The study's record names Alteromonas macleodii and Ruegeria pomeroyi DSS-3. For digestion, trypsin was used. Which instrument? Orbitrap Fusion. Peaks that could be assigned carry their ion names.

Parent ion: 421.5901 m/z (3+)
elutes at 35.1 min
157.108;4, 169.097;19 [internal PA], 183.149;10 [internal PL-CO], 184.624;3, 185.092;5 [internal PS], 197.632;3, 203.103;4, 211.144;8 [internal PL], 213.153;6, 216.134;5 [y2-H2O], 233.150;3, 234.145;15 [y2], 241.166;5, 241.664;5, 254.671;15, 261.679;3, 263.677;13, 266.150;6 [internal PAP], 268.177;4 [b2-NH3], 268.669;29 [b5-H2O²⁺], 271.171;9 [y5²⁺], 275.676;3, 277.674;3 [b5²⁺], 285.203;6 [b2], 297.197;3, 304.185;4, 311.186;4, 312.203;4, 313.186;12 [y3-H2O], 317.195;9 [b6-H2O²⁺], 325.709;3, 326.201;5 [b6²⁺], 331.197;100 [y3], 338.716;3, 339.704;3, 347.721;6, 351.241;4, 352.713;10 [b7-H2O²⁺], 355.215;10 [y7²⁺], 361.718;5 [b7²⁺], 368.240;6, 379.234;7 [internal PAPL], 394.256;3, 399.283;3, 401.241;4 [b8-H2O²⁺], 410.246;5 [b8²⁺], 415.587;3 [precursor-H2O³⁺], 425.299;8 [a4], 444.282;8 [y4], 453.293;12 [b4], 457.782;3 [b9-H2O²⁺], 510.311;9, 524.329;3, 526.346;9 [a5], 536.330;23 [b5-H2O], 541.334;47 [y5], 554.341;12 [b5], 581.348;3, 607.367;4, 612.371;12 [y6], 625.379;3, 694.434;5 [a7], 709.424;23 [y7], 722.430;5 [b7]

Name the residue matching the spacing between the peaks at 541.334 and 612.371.
The step is 71.037; alanine (A) has residue mass 71.037 and matches it.

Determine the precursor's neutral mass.
1261.748 Da, found by subtracting 1.00728 from the m/z and multiplying the difference by 3.

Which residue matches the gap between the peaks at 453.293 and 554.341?
Taking the difference yields 101.048, in agreement with threonine (T), residue mass 101.048.

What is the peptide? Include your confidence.
RKPATPAPLPSK
Estimated probability: 0.99
Next best: none

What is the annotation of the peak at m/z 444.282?
The ion y4 gives the peak at m/z 444.282; it corresponds to the last 4 residues (LPSK), charge 1+.

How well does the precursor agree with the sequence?
The deviation from the calculated m/z of 421.5908 is -1.7 ppm.

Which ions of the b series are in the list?
b2, b4, b5, b6, b7 and b8.

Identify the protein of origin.
Uncharacterized protein (SPO1352a, V5V0J8, Ruegeria pomeroyi), residues 164 to 175.